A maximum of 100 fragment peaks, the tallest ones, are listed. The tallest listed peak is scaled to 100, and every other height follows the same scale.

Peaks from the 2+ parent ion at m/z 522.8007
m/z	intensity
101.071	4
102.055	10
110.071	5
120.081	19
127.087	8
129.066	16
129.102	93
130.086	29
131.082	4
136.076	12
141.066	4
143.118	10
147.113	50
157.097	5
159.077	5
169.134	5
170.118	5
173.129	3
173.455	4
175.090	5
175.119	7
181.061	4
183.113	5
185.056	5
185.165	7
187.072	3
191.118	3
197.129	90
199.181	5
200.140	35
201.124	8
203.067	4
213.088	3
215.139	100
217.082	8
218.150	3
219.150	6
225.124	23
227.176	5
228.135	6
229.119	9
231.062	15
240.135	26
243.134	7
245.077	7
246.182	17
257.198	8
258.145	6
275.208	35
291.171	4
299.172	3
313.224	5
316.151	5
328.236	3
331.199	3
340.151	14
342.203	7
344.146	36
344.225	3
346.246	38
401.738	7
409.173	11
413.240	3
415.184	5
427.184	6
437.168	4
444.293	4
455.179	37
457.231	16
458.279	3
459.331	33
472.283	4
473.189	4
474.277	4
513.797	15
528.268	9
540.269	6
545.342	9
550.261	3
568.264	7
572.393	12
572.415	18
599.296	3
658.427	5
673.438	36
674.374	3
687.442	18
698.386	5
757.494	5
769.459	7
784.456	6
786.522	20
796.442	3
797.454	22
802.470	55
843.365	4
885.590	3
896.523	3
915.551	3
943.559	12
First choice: EIDDLLAKK
How sure: very high, 99%
Modified residues: none
Chemical formula: C46H81N11O16
Bond coverage: 8 of 8
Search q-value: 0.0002
Protein's organism: Fusobacterium nucleatum
Residues the ladder does not order: none
Matched peaks: 147.11 y1+, 275.21 y2+, 346.25 y3+, 459.33 y4+, 572.42 y5+, 687.44 y6+, 344.23 y6++, 802.47 y7+, 401.74 y7++, 915.55 y8+, 458.28 y8++, 243.13 b2+, 473.19 b4+, 129.10 y1-H2O+, 130.09 y1-NH3+, 257.20 y2-H2O+, 328.24 y3-H2O+, 784.46 y7-H2O+, 225.12 b2-H2O+, 340.15 b3-H2O+, 455.18 b4-H2O+, 568.26 b5-H2O+, 102.06 a1+, 215.14 a2+, 513.80 precursor-H2O++, 313.22 internal LAK, 342.20 internal DLL, 344.15 internal IDD, 413.24 internal DLLA, 457.23 internal IDDL

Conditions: The sample originates from Fusobacterium nucleatum subsp. nucleatum ATCC 23726. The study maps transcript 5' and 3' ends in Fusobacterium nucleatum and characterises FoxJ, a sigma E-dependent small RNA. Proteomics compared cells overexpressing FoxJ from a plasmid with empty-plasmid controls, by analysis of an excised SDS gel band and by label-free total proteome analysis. The sample: strain: ATCC 23726; material: cells; genome: NZ_CP028109.1. The protease here was trypsin. The peptide ions were fragmented by HCD; the mass spectrometer was Orbitrap Fusion.